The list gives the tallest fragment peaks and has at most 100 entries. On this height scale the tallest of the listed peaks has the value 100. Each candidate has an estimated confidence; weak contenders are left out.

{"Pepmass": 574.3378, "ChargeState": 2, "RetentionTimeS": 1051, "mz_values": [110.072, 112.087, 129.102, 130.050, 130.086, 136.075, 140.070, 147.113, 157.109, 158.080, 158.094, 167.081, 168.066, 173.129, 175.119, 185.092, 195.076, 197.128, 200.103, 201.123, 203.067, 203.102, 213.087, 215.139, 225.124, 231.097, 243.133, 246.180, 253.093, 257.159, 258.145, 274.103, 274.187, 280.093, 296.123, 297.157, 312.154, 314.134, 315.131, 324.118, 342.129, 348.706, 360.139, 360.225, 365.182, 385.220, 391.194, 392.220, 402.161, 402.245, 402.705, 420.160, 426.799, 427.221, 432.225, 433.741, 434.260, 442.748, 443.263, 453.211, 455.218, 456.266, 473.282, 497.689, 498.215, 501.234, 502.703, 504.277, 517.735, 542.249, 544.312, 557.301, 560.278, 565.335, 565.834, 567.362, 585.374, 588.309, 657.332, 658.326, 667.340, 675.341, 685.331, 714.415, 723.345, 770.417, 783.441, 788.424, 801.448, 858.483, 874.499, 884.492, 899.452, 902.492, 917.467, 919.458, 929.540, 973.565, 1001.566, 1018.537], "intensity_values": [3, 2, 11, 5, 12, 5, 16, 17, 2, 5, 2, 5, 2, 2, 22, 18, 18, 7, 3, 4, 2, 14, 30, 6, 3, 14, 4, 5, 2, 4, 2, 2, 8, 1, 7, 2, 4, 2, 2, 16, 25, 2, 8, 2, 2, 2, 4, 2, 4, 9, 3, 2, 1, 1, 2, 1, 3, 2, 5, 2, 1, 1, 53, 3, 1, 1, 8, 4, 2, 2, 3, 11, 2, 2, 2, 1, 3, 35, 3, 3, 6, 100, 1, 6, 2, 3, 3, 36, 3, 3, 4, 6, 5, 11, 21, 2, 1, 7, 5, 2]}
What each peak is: y1 +K at 147.11; y2 +V at 246.18; y4 +ST at 434.26; b5 at 585.37; b6 +E at 714.42; b7 +S at 801.45; b8 +T at 902.49; b9 +V at 1001.57; y1-H2O at 129.10; y1-NH3 at 130.09; y9-H2O at 973.57; b5-H2O at 567.36; b6-H2O++ at 348.71; b7-H2O at 783.44; b7-H2O++ at 392.22; b8-H2O at 884.49; b8-H2O++ at 442.75; a8 at 874.50; parent-H2O++ at 565.34; Imm-R-NH3 at 112.09; parent-H2O++ iso1 at 565.83
Hits:
#1 RLTITESTVK (confidence 0.90)
Modified residues: none; Chemical formula: C49H90N14O17; Calculated monoisotopic mass: 1146.6608 Da; Share of listed intensity explained: 15%; Backbone bonds with an ion: 5 of 9; Observed mass: 1146.661 Da; Order taken from the database: R1-T5

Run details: The proteins had been digested by trypsin. Peptides were fragmented with HCD and the spectra were recorded on Q Exactive.